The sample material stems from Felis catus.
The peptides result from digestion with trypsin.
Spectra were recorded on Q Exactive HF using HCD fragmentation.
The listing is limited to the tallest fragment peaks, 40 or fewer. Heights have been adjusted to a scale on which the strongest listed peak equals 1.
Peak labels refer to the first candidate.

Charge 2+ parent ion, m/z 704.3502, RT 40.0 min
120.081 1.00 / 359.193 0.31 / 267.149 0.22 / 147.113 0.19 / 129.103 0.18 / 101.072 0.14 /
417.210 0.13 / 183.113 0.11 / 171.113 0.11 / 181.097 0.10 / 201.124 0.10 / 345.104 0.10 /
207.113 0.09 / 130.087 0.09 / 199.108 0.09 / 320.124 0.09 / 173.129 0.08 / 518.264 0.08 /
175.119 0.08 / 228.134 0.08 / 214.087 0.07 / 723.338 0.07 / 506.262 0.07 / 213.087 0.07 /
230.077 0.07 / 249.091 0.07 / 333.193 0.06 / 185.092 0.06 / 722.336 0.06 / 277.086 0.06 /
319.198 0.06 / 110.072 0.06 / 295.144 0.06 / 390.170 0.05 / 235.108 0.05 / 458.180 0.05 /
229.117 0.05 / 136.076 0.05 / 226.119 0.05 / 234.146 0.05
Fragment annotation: y1 +K = 147.113, y2 +W = 333.193, b2 +M(ox)E = 277.086, b3 +L = 390.170, y1-H2O = 129.103, y1-NH3 = 130.087, b2-CH4SO = 213.087, a2 = 249.091
Sequence: M(ox)ELEETINVWK 90%
PTMs: oxidation on M1
Formula: C62H98N14O21S
Intensity explained: 17%
Bond coverage: 4 of 10
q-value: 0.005
Protein match: NADH dehydrogenase [ubiquinone] 1 alpha subcomplex subunit 6 (NDUFA6, A0ABI7ZHZ0)
Location: 88-98
Measured neutral mass: 1406.686 Da
Order not shown by the fragments: M1-E2, E4-V9